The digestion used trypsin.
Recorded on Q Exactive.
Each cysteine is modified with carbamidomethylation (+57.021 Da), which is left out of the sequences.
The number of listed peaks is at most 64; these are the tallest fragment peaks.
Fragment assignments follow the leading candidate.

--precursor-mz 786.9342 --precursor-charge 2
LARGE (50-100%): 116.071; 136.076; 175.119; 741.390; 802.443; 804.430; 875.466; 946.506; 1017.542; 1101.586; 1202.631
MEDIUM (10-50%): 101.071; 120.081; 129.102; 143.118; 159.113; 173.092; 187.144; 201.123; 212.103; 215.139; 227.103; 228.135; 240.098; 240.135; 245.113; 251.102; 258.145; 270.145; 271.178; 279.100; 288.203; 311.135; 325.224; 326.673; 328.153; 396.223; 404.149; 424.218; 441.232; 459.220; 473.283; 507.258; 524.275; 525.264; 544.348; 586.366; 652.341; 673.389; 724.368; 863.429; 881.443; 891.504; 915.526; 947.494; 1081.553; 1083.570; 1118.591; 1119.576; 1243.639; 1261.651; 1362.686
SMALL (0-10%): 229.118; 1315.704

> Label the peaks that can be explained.
175.12 y1, 473.28 y4, 586.37 y5, 673.39 y6, 802.44 y7, 915.53 y8, 1101.59 y10, 1202.63 y11, 1315.70 y12, 258.15 b3, 1083.57 y10-H2O, 240.14 b3-H2O, 129.10 a2

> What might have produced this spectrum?
#1 VGTITGEIESILNAR - firm

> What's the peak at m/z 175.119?
The ion at m/z 175.119 is y1, corresponding to the last residue (R), charge 1+.

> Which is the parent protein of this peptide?
ABC transporter ATP-binding protein (FUT82_03880, A0A0B7GWI6, Treponema phagedenis), residues 301 to 315.

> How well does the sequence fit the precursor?
Using the theoretical m/z of 786.9332, one obtains an error of +1.2 ppm.